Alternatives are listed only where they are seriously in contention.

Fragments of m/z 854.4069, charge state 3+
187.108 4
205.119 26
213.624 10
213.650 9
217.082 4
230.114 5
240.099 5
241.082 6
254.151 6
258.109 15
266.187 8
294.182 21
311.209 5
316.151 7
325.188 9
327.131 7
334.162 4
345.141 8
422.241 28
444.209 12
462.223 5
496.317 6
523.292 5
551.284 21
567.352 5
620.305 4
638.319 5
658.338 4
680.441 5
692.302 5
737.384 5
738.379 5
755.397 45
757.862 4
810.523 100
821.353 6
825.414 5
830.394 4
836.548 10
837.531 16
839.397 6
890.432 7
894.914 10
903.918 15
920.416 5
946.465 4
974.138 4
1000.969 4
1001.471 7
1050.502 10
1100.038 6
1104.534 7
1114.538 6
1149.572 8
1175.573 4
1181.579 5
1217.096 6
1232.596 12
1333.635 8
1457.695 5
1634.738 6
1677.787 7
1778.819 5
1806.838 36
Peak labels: none made
Putative peptide: unassigned

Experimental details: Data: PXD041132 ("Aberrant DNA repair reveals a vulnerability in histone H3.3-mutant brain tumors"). Organism: Homo sapiens. Total extracts run on SDS-PAGE; histone and SNAP-H3.3 bands excised, propionylated, trypsin digested, C8 StageTip cleaned; C18 nanoLC 50-min gradient, Q Exactive HF DDA top10. Experimental condition: strain: U2OS; material: cells (histone gel bands from total extract). Protein digestion was performed with trypsin. MS2 spectra: HCD, acquired on Q Exactive HF.